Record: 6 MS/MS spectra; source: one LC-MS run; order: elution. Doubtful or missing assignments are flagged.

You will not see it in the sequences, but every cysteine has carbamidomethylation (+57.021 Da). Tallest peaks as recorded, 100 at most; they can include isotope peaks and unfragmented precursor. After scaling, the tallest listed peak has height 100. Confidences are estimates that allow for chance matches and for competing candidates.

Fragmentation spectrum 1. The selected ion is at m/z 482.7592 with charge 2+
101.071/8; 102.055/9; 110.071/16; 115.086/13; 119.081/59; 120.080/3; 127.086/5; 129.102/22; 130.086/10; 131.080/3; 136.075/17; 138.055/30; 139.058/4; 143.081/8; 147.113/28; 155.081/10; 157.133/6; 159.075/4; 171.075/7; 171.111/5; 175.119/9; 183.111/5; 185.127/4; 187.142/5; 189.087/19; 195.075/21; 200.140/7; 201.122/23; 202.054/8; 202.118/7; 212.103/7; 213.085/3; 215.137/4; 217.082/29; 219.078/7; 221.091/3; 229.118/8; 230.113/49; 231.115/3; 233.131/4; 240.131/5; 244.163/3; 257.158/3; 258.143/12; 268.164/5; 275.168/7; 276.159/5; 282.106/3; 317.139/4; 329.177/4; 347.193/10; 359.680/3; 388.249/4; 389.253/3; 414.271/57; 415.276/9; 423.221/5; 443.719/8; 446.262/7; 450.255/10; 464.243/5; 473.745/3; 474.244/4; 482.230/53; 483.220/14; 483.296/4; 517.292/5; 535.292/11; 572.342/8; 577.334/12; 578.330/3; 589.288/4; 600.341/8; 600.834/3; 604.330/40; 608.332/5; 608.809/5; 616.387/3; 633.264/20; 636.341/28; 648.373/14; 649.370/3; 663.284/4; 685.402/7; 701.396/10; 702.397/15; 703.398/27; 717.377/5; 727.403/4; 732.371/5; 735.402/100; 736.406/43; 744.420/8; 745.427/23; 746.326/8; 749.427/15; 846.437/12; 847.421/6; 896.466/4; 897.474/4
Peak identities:
147.113,y1 +K
414.271,y4 +PGL
577.334,y5 +Y
648.373,y6 +A
735.402,y7 +S
230.113,b2 +TQ
129.102,y1-H2O
130.086,y1-NH3
846.437,y8-NH3
212.103,b2-H2O
213.085,b2-NH3
202.118,a2
474.244,p-NH3(2+)
268.164,internal-PGL
101.071,Imm-Q
136.075,Imm-Y
231.115,b2 13C
415.276,y4 13C
649.370,y6 13C
736.406,y7 13C
Possible peptides: {"TQSAYPGLK": "95%"}
Looks chimeric with: M[Oxidation]NKNELVSAVAEK, charge 3, m/z 483.59; its peaks: y3 347.193, y4 446.262, y6 604.330, b5 633.264, y7 703.398

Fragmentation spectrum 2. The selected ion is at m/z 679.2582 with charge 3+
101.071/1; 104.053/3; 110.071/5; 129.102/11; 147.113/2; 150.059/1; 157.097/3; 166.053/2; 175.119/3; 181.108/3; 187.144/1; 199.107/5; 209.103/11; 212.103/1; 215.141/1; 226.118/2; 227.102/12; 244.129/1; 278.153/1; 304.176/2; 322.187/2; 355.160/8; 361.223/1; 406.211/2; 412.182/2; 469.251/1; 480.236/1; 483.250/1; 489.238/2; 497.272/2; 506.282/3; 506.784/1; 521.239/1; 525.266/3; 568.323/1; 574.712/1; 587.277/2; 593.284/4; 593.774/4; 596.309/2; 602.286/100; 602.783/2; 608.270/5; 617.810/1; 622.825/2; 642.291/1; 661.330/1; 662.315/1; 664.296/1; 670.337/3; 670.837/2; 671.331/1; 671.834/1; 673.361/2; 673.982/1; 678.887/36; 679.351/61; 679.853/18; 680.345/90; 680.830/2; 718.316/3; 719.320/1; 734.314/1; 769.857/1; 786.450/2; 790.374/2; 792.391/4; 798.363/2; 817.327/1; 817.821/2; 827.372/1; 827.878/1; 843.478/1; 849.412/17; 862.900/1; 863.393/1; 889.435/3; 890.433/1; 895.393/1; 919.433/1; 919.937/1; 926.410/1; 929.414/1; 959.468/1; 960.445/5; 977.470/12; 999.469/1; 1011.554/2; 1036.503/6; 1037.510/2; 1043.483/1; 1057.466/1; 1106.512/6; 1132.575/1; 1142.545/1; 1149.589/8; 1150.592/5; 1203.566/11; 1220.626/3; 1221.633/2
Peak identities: none made
Possible peptides: unidentified

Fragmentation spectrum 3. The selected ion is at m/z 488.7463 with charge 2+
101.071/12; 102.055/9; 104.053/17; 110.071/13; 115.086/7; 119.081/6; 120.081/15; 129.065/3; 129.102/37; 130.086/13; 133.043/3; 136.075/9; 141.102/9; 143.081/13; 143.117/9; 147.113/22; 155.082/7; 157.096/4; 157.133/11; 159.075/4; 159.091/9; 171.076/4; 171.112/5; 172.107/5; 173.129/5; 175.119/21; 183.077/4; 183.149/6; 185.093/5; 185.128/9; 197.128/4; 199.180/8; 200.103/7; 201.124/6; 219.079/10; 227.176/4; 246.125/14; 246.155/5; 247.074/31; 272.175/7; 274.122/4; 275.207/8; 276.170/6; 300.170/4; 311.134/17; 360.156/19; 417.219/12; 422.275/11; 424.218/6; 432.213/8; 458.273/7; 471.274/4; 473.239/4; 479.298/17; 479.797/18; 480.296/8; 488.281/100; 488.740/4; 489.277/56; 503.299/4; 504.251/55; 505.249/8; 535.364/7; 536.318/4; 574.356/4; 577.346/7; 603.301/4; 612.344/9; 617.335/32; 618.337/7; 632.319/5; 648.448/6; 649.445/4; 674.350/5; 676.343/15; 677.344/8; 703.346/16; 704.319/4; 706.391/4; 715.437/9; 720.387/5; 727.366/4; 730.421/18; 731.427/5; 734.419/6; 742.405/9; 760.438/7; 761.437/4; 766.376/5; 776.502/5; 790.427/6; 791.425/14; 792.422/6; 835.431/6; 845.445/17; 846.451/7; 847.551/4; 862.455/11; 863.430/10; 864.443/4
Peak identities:
175.119,y1 +R
417.219,y4 +GGQ
504.251,y5 +S
617.335,y6 +L
730.421,y7 +L
845.445,y8 +D
247.074,b2 +MD
360.156,b3 +L
473.239,b4 +L
300.170,y6-H2O(2+)
219.079,a2
101.071,Imm-Q
104.053,Imm-M
505.249,y5 13C
618.337,y6 13C
731.427,y7 13C
846.451,y8 13C
Possible peptides: {"MDLLSGGQR": "90%"}

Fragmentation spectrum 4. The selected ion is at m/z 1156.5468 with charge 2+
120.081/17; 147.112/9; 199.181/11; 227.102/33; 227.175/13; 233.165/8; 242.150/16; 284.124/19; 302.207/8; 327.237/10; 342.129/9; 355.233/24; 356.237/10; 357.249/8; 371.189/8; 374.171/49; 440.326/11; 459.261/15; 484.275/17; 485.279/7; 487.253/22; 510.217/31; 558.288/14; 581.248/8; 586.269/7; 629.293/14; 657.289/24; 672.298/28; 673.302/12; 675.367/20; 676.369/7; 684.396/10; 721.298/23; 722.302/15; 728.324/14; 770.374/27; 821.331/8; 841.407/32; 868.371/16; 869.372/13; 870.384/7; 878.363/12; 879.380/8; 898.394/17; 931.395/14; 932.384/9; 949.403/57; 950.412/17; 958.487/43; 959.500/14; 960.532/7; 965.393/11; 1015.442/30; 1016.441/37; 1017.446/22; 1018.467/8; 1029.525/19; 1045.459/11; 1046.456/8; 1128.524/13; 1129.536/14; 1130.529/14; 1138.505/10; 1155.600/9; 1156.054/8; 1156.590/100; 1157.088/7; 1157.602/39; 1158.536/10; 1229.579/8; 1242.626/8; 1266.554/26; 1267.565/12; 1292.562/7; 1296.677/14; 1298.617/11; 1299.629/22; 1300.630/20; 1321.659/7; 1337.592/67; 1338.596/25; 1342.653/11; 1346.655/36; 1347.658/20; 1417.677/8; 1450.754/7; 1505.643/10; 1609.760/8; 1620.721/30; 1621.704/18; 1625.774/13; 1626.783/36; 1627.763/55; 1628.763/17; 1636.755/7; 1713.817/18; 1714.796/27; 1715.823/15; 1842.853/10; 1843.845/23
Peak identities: none made
Possible peptides: unknown
Several fragments fit a peptide of similar m/z: LIAGLESPTEGLIFFGDEDASK, charge 2, m/z 1155.08; its peaks: y1 147.112, b2 227.175, b4 355.233, b7 684.396, y7 721.298, y8 868.371, y9 1015.442, y10 1128.524, y15 1625.774

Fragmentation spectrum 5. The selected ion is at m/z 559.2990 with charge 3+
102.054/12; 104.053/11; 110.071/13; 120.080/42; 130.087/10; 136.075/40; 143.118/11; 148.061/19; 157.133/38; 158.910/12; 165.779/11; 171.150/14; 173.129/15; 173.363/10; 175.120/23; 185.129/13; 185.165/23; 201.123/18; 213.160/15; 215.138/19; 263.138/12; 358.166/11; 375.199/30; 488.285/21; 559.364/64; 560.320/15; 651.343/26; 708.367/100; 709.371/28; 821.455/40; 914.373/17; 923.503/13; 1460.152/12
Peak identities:
175.120,y1 +R
375.199,y3 +AE
488.285,y4 +I
651.343,y5 +Y
708.367,y6 +G
821.455,y7 +L
185.129,b2 +AL
157.133,a2
102.054,Imm-E
136.075,Imm-Y
709.371,y6 13C
Possible peptides: {"ALAELDEILGYIAER": "98%"}

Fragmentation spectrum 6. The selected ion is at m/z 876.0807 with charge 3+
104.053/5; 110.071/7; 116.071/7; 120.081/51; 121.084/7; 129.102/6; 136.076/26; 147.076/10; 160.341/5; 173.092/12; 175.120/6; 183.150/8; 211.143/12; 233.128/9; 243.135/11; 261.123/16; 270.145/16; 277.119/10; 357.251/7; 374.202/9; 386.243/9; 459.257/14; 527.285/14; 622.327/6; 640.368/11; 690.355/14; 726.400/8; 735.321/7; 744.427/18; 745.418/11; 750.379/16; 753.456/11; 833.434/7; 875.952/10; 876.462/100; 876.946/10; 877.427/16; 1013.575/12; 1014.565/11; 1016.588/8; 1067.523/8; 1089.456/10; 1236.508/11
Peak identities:
116.071,y1 +P
173.092,y2 +G
270.145,y3 +P
527.285,y5 +KE
640.368,y6 +I
753.456,y7 +I
1013.575,y9 +PY
622.327,y11(2+) +ET
1089.456,b10
1236.508,b11 +F
233.128,internal-PY-CO
243.135,internal-LE
261.123,internal-PY
277.119,internal-FE
744.427,internal-PYIIKE
120.081,Imm-F
136.076,Imm-Y
121.084,Imm-F 13C
Possible peptides: {"DGPGNNLEEYFFETPYIIKEPGP": "90%"}

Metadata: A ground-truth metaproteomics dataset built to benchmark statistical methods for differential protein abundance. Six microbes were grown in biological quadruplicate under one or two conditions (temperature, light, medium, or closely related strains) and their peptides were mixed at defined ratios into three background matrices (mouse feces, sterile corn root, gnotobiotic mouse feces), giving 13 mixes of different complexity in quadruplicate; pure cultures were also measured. For digestion, trypsin was used. Run on Orbitrap Exploris 480, fragmented with HCD.